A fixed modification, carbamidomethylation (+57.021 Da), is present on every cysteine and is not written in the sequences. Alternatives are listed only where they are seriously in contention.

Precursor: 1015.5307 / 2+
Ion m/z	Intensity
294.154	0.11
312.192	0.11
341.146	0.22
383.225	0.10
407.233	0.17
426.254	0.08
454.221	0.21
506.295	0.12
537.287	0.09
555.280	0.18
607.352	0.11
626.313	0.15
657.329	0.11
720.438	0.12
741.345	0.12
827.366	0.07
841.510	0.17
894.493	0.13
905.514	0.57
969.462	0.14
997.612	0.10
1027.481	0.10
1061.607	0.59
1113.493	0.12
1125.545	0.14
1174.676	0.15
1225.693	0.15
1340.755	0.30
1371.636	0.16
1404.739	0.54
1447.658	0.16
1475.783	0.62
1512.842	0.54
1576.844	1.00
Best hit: AGDPITADDLGVGGALTVLM[Oxidation]K
Reliability: almost certain
Close rivals: none close
Modified residues: oxidation on M20; Chemical formula: C87H148N22O31S; Monoisotopic mass: 2029.0402 Da; Mass error: +3.3 ppm; Bonds covered: 12 of 20; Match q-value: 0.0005; Observed mass: 2029.047 Da
Fragment assignments: 1576.844 [y16], 1475.783 [y15], 1061.607 [y11], 905.514 [y9], 1404.739 [y14], 341.146 [b4], 454.221 [b5], 555.280 [b6], 407.233 [y3], 626.313 [b7], 1174.676 [y12], 1125.545 [b12], 969.462 [b10], 506.295 [y4], 720.438 [y6], 741.345 [b8], 607.352 [y5], 312.192 [internal-PIT], 997.612 [y11-CH4SO]

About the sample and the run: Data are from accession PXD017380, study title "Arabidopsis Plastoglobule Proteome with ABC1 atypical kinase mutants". organism=Arabidopsis thaliana. Conditions of this sample: strain: Col-0; time: 2.5 weeks growth; medium: soil, 16 hour photoperiod. The proteins had been digested by trypsin. MS used: Q Exactive.